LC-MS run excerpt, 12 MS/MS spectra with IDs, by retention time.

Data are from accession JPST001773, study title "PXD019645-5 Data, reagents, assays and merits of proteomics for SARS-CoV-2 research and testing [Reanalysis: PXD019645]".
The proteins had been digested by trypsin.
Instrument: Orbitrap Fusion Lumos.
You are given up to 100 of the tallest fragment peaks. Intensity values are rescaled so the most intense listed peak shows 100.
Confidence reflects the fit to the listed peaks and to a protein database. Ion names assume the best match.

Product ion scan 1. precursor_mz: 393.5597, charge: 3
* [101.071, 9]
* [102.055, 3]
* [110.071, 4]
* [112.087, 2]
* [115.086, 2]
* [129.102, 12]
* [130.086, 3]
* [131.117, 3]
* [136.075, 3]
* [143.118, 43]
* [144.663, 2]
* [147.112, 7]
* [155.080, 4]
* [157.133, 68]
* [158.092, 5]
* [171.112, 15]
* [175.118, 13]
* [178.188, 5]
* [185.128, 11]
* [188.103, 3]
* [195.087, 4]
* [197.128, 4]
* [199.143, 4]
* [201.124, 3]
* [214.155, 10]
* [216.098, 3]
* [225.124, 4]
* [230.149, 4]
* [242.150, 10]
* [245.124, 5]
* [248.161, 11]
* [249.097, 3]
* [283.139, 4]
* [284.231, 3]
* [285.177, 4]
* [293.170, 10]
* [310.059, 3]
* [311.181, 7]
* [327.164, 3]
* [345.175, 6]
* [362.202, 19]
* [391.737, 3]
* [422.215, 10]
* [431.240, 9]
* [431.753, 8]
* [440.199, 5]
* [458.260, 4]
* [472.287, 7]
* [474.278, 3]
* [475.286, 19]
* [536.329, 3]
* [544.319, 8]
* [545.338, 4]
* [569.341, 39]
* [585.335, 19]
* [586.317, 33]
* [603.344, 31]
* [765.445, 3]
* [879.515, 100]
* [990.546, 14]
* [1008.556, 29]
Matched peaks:
- 175.118: y1
- 472.287: y4
- 569.341: y5
- 285.177: y5++
- 391.737: y7++
- 879.515: y8
- 1008.556: y9
- 171.112: b2
- 158.092: y1-NH3
- 245.124: y2-NH3
- 765.445: y7-NH3
- 431.753: y8-NH3++
- 990.546: y9-H2O
- 143.118: a2
- 155.080: internal PG
- 201.124: internal LS
- 311.181: internal PGR
- 102.055: imm. E
- 112.087: imm. R-NH3
Proposed peptide: AVEPGRPPLSR
Probability correct: 99%
Next best: none close
Elemental formula: C51H87N17O15
Calculated mass: 1177.6568 Da

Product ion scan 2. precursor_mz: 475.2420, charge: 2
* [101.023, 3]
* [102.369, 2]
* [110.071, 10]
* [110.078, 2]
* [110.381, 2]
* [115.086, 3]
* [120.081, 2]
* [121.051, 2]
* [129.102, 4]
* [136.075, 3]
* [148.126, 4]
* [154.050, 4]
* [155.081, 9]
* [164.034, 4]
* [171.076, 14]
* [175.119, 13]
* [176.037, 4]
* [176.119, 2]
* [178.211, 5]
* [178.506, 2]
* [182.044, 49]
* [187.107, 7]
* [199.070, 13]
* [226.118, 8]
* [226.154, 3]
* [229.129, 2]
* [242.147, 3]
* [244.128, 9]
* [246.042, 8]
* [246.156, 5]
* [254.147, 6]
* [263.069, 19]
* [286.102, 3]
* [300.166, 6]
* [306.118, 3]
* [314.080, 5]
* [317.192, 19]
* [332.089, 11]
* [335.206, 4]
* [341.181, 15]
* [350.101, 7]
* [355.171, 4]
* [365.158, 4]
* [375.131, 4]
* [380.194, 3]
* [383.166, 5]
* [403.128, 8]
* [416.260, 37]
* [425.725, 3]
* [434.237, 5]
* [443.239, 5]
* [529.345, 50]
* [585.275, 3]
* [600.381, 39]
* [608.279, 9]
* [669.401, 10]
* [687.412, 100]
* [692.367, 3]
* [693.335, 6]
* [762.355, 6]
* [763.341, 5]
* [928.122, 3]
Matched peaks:
- 175.119: y1
- 246.156: y2
- 317.192: y3
- 416.260: y4
- 529.345: y5
- 600.381: y6
- 687.412: y7
- 263.069: b2
- 350.101: b3
- 229.129: y2-NH3
- 300.166: y3-NH3
- 669.401: y7-H2O
- 335.206: y7-H2O++
- 199.070: b2-CH4SO
- 286.102: b3-CH4SO
- 332.089: b3-H2O
- 403.128: b4-H2O
- 443.239: precursor-CH4SO++
Proposed peptide: DM[Oxidation]SALVAAR
Probability correct: 99%
Next best: none close
Elemental formula: C38H68N12O14S
Calculated mass: 948.4699 Da

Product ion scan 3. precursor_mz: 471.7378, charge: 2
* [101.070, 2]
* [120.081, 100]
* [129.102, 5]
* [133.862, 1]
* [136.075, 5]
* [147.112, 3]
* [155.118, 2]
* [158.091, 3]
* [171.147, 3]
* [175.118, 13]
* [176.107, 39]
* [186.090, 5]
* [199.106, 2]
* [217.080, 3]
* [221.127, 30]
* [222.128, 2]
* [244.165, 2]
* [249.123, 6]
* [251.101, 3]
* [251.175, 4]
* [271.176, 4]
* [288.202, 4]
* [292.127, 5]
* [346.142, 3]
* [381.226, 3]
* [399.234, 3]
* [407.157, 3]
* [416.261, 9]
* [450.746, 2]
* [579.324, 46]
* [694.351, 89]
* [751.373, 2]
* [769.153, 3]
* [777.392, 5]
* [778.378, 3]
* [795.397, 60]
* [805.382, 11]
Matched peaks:
- 175.118: y1
- 288.202: y2
- 416.261: y3
- 579.324: y4
- 694.351: y5
- 795.397: y6
- 249.123: b2
- 158.091: y1-NH3
- 271.176: y2-NH3
- 399.234: y3-NH3
- 777.392: y6-H2O
- 778.378: y6-NH3
- 346.142: b3-H2O
- 221.127: a2
- 217.080: internal TD
- 292.127: internal YQ
- 407.157: internal DYQ
- 101.070: imm. Q
- 120.081: imm. F
- 136.075: imm. Y
Proposed peptide: FTDYQLR
Probability correct: 99%
Next best: none close
Elemental formula: C43H63N11O13
Calculated mass: 941.4607 Da

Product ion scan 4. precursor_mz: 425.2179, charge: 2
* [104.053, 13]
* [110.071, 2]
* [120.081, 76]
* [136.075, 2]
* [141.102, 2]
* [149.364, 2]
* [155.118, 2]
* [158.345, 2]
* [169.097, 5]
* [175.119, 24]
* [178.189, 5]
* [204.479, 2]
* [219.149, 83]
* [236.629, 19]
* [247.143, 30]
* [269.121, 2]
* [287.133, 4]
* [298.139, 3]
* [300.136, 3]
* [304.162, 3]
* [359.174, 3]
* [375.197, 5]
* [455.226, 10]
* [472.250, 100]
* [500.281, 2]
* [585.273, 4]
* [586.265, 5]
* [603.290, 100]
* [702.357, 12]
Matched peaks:
- 175.119: y1
- 304.162: y2
- 375.197: y3
- 472.250: y4
- 236.629: y4++
- 603.290: y5
- 702.357: y6
- 247.143: b2
- 287.133: y2-NH3
- 455.226: y4-NH3
- 586.265: y5-NH3
- 219.149: a2
- 141.102: internal PA-CO
- 169.097: internal PA
- 298.139: internal PAE
- 300.136: internal MPA
- 104.053: imm. M
- 120.081: imm. F
Proposed peptide: FVMPAER
Probability correct: 99%
Next best: none close
Elemental formula: C38H60N10O10S
Calculated mass: 848.4215 Da

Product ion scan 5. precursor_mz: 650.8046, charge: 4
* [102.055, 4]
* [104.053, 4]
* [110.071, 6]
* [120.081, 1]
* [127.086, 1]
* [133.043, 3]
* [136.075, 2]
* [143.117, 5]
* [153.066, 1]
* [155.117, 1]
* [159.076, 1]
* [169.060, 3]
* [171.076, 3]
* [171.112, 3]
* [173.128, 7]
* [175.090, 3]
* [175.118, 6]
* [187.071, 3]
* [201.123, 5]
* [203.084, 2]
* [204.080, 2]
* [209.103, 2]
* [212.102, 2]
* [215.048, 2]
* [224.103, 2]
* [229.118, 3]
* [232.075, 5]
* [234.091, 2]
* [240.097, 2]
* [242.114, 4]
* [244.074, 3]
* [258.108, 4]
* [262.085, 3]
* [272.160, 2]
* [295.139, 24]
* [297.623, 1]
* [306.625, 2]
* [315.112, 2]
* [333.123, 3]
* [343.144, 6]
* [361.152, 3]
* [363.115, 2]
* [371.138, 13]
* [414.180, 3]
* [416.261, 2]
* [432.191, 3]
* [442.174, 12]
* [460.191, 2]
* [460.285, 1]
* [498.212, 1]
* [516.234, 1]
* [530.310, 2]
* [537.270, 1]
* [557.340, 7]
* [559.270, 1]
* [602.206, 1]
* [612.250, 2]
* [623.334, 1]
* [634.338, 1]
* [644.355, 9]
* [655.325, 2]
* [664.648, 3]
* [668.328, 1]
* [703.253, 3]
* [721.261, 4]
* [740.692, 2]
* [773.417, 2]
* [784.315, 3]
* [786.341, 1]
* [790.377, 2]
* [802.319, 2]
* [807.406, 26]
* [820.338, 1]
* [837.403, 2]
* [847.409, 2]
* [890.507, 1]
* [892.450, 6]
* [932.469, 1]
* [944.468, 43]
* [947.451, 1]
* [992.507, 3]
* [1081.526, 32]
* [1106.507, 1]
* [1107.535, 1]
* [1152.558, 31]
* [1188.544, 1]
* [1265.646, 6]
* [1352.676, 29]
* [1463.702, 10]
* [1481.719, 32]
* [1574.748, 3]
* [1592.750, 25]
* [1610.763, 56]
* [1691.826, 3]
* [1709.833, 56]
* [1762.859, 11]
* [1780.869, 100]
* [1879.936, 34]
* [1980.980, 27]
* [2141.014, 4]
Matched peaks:
- 175.118: y1
- 416.261: y3
- 807.406: y6
- 944.468: y7
- 1081.526: y8
- 1152.558: y9
- 1265.646: y10
- 1352.676: y11
- 1481.719: y12
- 1610.763: y13
- 1709.833: y14
- 1780.869: y15
- 1879.936: y16
- 1980.980: y17
- 2141.014: y18
- 187.071: b2
- 258.108: b3
- 721.261: b7
- 820.338: b8
- 790.377: y6-NH3
- 668.328: y11-NH3++
- 1463.702: y12-H2O
- 1592.750: y13-H2O
- 1691.826: y14-H2O
- 1762.859: y15-H2O
- 169.060: b2-H2O
- 240.097: b3-H2O
- 371.138: b4-H2O
- 442.174: b5-H2O
- 602.206: b6-H2O
- 703.253: b7-H2O
- 802.319: b8-H2O
- 102.055: a1
- 159.076: a2
- 143.117: internal VA-CO
- 171.112: internal VA
- 173.128: internal TV-CO
- 175.090: internal AM-CO
- 201.123: internal TV
- 203.084: internal AM
- 204.080: internal AC[Carbamidomethyl]-CO
- 209.103: internal AH
- 229.118: internal VE
- 232.075: internal AC[Carbamidomethyl]
- 234.091: internal C[Carbamidomethyl]T-CO
- 244.074: internal C[Carbamidomethyl]T-H2O
- 262.085: internal C[Carbamidomethyl]T
- 272.160: internal TVA
- 315.112: internal AC[Carbamidomethyl]T-H2O
- 333.123: internal AC[Carbamidomethyl]T
- 343.144: internal C[Carbamidomethyl]TV-H2O
- 361.152: internal C[Carbamidomethyl]TV
- 363.115: internal MAC[Carbamidomethyl]
- 432.191: internal AC[Carbamidomethyl]TV
- 104.053: imm. M
- 110.071: imm. H
- 133.043: imm. C(cam)
- 136.075: imm. Y
Proposed peptide: EGAMAC[Carbamidomethyl]TVAVEESIAHHYNNQIR
Probability correct: 99%
Next best: none close
Elemental formula: C108H170N34O37S2
Calculated mass: 2599.1908 Da

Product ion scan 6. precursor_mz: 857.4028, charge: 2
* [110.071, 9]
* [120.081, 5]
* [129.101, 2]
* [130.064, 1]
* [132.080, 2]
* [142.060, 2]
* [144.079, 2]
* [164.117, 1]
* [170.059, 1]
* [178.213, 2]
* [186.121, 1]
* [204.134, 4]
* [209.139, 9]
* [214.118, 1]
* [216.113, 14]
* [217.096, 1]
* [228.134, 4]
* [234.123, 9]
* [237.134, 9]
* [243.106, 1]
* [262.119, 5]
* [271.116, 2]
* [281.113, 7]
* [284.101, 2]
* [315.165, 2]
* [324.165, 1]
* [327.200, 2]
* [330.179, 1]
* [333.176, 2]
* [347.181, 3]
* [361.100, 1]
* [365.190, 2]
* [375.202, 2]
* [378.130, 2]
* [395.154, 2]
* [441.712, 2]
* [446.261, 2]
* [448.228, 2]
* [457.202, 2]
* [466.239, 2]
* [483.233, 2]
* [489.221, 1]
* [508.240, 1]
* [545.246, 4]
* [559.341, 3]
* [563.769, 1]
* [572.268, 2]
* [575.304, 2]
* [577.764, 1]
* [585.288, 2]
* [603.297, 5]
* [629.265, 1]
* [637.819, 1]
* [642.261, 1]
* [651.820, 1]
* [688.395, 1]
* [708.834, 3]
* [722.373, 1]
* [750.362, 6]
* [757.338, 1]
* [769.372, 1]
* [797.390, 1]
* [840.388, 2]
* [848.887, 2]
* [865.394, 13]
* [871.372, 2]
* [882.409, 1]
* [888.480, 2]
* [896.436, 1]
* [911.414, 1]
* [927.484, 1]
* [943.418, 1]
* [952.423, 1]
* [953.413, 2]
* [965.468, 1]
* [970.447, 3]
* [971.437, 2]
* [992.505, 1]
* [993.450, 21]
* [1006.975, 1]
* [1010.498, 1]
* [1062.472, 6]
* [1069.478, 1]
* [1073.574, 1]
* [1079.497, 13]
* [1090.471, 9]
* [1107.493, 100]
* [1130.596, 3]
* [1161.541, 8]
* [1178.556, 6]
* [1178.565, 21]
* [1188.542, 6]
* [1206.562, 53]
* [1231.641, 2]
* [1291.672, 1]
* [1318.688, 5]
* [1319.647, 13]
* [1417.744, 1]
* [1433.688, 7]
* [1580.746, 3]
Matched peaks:
- 281.113: y2
- 395.154: y3
- 508.240: y4
- 237.134: b2
- 365.190: b3
- 466.239: b4
- 603.297: b5
- 750.362: b6
- 865.394: b7
- 993.450: b8
- 1107.493: b9
- 1206.562: b10
- 1319.647: b11
- 1433.688: b12
- 1580.746: b13
- 378.130: y3-NH3
- 347.181: b3-H2O
- 448.228: b4-H2O
- 585.288: b5-H2O
- 1090.471: b9-NH3
- 545.246: b9-H2O++
- 1188.542: b10-H2O
- 708.834: b12-NH3++
- 209.139: a2
- 575.304: a5
- 722.373: a6
- 1079.497: a9
- 1178.565: a10
- 848.887: precursor-NH3++
- 186.121: internal NV-CO
- 214.118: internal NV
- 228.134: internal VQ
- 234.123: internal NF-CO
- 243.106: internal QN
- 262.119: internal NF
- 327.200: internal NVL
- 375.202: internal LNF
- 457.202: internal DQNV
- 110.071: imm. H
- 120.081: imm. F
Proposed peptide: HVQTHFDQNVLNFD
Probability correct: 99%
Next best: none close
Elemental formula: C76H108N22O24
Calculated mass: 1712.7907 Da

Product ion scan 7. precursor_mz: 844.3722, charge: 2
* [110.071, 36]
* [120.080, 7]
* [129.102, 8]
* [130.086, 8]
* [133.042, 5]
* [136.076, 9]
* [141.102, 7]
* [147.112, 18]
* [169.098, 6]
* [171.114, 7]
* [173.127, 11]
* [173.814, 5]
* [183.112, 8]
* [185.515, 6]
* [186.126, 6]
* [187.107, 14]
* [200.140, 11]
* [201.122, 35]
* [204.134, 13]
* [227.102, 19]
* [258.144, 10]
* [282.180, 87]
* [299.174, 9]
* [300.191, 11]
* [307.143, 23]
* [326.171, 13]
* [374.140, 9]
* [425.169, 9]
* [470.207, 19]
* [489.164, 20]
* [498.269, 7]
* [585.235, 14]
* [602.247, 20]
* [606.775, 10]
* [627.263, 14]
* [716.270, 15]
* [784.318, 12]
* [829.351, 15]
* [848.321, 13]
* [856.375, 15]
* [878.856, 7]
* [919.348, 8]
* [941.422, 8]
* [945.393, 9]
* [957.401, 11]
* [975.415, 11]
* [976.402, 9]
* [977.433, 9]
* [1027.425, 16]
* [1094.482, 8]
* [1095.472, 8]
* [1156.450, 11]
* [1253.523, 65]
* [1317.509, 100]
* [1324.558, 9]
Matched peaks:
- 147.112: y1
- 307.143: y2
- 470.207: y3
- 585.235: y4
- 716.270: y5
- 829.351: y6
- 1317.509: y10
- 201.122: b2
- 300.191: b3
- 129.102: y1-H2O
- 130.086: y1-NH3
- 1027.425: y8-CH4SO
- 1324.558: y11-CH4SO
- 183.112: b2-H2O
- 282.180: b3-H2O
- 173.127: a2
- 141.102: internal AP-CO
- 169.098: internal AP
- 171.114: internal VA
- 187.107: internal SV
- 227.102: internal PE
- 258.144: internal SVA
- 374.140: internal PEM[Oxidation]
- 489.164: internal PEM[Oxidation]D
- 602.247: internal PEM[Oxidation]DI
- 133.042: imm. C(cam)
- 136.076: imm. Y
Proposed peptide: LSVAPEM[Oxidation]DIMDYC[Carbamidomethyl]K
Probability correct: 99%
Next best: none close
Elemental formula: C71H114N16O25S3
Calculated mass: 1686.7303 Da

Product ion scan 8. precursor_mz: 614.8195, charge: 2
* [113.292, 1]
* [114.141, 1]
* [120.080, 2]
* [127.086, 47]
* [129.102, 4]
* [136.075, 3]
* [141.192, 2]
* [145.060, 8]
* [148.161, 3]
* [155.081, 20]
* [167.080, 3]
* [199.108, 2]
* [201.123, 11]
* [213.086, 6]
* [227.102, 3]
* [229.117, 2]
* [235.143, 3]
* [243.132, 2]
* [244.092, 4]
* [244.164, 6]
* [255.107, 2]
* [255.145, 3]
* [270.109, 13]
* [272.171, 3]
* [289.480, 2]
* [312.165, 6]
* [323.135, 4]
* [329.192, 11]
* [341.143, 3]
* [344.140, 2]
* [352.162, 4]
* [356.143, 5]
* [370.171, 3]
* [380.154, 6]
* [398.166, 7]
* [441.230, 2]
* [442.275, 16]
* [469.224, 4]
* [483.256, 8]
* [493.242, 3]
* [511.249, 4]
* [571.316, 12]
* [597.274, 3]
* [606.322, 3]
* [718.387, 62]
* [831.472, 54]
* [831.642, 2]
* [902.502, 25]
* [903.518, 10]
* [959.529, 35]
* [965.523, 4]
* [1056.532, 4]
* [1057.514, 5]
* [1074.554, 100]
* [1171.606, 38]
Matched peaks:
- 272.171: y2
- 329.192: y3
- 442.275: y4
- 571.316: y5
- 718.387: y6
- 831.472: y7
- 902.502: y8
- 959.529: y9
- 1074.554: y10
- 1171.606: y11
- 155.081: b2
- 270.109: b3
- 398.166: b5
- 511.249: b6
- 255.145: y2-NH3
- 312.165: y3-NH3
- 380.154: b5-H2O
- 493.242: b6-H2O
- 127.086: a2
- 370.171: a5
- 483.256: a6
- 213.086: internal PD
- 243.132: internal EL
- 244.092: internal DGA
- 341.143: internal PDGA
- 120.080: imm. F
Proposed peptide: GPDGAIFELGPR
Probability correct: 99%
Next best: none close
Elemental formula: C55H85N15O17
Calculated mass: 1227.6248 Da

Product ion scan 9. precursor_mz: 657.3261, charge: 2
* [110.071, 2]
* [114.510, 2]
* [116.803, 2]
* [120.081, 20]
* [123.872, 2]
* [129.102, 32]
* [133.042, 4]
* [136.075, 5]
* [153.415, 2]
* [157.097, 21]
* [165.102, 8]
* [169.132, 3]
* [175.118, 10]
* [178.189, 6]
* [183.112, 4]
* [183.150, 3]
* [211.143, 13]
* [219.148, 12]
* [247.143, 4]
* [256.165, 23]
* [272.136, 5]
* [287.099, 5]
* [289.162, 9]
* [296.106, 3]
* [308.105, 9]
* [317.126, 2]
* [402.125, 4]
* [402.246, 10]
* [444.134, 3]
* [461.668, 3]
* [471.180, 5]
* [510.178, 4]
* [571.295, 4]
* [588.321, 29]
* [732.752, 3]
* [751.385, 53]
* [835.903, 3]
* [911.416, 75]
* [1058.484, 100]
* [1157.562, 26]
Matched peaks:
- 175.118: y1
- 289.162: y2
- 402.246: y3
- 588.321: y4
- 751.385: y5
- 911.416: y6
- 1058.484: y7
- 1157.562: y8
- 157.097: b2
- 256.165: b3
- 272.136: y2-NH3
- 571.295: y4-NH3
- 129.102: a2
- 219.148: internal VF-CO
- 247.143: internal VF
- 308.105: internal FC[Carbamidomethyl]
- 510.178: internal C[Carbamidomethyl]YW
- 120.081: imm. F
- 133.042: imm. C(cam)
- 136.075: imm. Y
Proposed peptide: GVVFC[Carbamidomethyl]YWLNR
Probability correct: 99%
Next best: none close
Elemental formula: C62H88N16O14S
Calculated mass: 1312.6387 Da

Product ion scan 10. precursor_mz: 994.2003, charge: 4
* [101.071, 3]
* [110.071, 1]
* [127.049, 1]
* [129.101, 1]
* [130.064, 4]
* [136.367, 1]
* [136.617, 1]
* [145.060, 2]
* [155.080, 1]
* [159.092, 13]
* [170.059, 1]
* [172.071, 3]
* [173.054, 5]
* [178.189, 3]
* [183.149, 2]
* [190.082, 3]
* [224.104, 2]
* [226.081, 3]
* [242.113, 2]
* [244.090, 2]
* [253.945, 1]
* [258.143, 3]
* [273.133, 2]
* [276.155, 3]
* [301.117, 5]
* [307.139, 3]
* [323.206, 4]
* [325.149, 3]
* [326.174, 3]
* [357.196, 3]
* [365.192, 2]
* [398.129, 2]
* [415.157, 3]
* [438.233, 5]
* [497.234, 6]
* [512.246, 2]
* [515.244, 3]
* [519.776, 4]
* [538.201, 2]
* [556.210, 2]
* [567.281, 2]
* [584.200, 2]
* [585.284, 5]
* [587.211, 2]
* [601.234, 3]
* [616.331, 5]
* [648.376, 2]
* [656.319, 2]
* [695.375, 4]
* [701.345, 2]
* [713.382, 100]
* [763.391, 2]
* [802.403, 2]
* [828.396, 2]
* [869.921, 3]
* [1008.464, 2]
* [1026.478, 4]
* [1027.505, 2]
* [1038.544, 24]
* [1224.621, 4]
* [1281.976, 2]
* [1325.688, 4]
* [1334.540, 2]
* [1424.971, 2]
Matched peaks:
- 276.155: y2
- 616.331: y5
- 713.382: y6
- 357.196: y6++
- 828.396: y7
- 1038.544: y9
- 519.776: y9++
- 1224.621: y10
- 1325.688: y11
- 869.921: y16++
- 173.054: b2
- 301.117: b3
- 415.157: b4
- 601.234: b5
- 129.101: y1-H2O
- 258.143: y2-H2O
- 695.375: y6-H2O
- 398.129: b4-NH3
- 584.200: b5-NH3
- 145.060: a2
- 155.080: internal PG
- 224.104: internal PGS-H2O
- 226.081: internal NE-H2O
- 242.113: internal PGS
- 244.090: internal NE
- 323.206: internal PPK
- 438.233: internal DPPK
- 512.246: internal WPLD
- 515.244: internal PGSTAT
- 101.071: imm. Q
- 110.071: imm. H
- 159.092: imm. W
Proposed peptide: DGQNWTSLYTHVDDC[Carbamidomethyl]SLNEPGSTATWPLDPPKDEK
Probability correct: 90%
Next best: none close
Elemental formula: C172H253N45O62S
Calculated mass: 3972.7748 Da

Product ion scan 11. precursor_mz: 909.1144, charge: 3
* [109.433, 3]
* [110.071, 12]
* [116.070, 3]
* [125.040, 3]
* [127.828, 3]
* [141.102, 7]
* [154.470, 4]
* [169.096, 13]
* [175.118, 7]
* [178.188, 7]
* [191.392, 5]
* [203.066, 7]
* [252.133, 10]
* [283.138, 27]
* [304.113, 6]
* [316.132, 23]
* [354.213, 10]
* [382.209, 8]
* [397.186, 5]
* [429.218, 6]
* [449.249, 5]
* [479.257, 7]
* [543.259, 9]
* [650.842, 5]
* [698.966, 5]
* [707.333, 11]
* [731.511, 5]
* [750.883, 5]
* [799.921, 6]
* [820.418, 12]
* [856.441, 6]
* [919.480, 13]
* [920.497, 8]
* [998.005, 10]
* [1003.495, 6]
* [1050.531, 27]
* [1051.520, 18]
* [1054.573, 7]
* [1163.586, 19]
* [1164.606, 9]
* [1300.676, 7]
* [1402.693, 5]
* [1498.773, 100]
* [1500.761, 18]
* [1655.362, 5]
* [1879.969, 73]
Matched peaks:
- 175.118: y1
- 707.333: y5
- 820.418: y6
- 919.480: y7
- 1050.531: y8
- 1300.676: y10
- 650.842: y10++
- 1498.773: y12
- 856.441: y14++
- 1879.969: y16
- 203.066: b2
- 304.113: b3
- 141.102: internal PA-CO
- 169.096: internal PA
- 283.138: internal NPA
- 316.132: internal PAM[Oxidation]
- 382.209: internal PANV
- 397.186: internal NPAN
- 429.218: internal PAM[Oxidation]L
- 449.249: internal PTHL
- 479.257: internal PANVP
- 543.259: internal PAM[Oxidation]LN
- 110.071: imm. H
Proposed peptide: SDTPAM[Oxidation]LNPANVPTHLMVLC[Carbamidomethyl]C[Carbamidomethyl]VLR
Probability correct: 90%
Next best: none close
Elemental formula: C115H193N33O35S4
Calculated mass: 2724.3220 Da

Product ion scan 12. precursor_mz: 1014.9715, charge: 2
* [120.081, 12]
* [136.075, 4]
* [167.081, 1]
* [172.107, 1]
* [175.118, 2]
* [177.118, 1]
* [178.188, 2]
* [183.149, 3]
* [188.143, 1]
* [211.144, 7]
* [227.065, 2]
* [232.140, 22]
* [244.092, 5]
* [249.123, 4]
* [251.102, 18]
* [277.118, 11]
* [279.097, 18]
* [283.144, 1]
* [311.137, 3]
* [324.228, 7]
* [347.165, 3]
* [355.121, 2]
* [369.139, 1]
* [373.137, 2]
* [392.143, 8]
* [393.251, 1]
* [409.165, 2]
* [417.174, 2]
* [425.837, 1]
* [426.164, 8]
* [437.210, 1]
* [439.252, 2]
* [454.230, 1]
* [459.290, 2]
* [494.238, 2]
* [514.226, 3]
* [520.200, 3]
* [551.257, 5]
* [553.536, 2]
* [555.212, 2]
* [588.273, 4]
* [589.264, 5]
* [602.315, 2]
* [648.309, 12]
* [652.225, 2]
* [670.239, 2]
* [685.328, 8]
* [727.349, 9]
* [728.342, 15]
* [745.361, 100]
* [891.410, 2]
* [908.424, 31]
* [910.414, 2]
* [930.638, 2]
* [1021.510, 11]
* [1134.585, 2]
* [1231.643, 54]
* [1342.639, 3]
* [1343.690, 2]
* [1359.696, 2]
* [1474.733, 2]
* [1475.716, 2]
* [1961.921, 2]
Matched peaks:
- 175.118: y1
- 232.140: y2
- 347.165: y3
- 494.238: y4
- 551.257: y5
- 648.309: y6
- 745.361: y7
- 908.424: y8
- 1021.510: y9
- 1134.585: y10
- 1231.643: y11
- 1359.696: y12
- 1474.733: y13
- 279.097: b2
- 426.164: b3
- 555.212: b4
- 670.239: b5
- 727.349: y7-H2O
- 728.342: y7-NH3
- 891.410: y8-NH3
- 652.225: b5-H2O
- 251.102: a2
- 183.149: internal PL-CO
- 211.144: internal PL
- 244.092: internal DQ
- 249.123: internal FE-CO
- 277.118: internal FE
- 283.144: internal YF-CO
- 311.137: internal YF
- 324.228: internal PLL
- 355.121: internal EDQ-H2O
- 373.137: internal EDQ
- 392.143: internal FED
- 417.174: internal PGFD
- 454.230: internal DQPL
- 514.226: internal PPGFD
- 520.200: internal FEDQ
- 120.081: imm. F
- 136.075: imm. Y
Proposed peptide: DYFEDQPLLYPPGFDGR
Probability correct: 99%
Next best: none close
Elemental formula: C95H129N21O29
Calculated mass: 2027.9265 Da